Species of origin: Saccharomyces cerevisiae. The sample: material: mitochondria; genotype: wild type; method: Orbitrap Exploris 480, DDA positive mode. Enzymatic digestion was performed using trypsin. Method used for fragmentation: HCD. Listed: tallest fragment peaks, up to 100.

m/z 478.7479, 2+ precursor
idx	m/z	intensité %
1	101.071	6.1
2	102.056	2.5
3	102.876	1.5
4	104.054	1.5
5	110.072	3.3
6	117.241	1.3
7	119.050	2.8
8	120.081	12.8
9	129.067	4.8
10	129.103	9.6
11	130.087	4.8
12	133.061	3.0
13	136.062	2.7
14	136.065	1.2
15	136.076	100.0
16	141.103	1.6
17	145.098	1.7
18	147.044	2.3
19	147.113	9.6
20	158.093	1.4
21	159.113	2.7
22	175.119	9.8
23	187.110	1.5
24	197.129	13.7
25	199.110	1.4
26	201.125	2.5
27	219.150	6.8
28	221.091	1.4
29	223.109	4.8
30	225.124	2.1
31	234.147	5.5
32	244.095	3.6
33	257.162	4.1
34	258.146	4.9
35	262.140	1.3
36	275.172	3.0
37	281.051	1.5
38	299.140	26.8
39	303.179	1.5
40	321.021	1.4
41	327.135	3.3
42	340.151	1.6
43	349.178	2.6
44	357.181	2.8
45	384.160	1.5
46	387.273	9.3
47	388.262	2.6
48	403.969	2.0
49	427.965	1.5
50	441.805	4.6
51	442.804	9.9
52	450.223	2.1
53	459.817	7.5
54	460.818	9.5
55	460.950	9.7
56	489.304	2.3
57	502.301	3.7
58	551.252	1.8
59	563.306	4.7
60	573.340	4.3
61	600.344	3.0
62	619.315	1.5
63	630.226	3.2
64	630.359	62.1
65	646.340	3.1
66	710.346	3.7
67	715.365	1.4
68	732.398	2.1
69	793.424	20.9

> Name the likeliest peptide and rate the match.
YYGADIVR
Estimated confidence: near certain

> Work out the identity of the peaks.
175.119 y1, 387.273 y3, 502.301 y4, 573.340 y5, 630.359 y6, 793.424 y7, 327.135 b2, 384.160 b3, 158.093 y1-NH3, 257.162 y2-NH3, 299.140 a2, 101.071 int GA-CO, 129.067 int GA, 221.091 int YG, 244.095 int GAD, 357.181 int GADI, 136.076 imm Y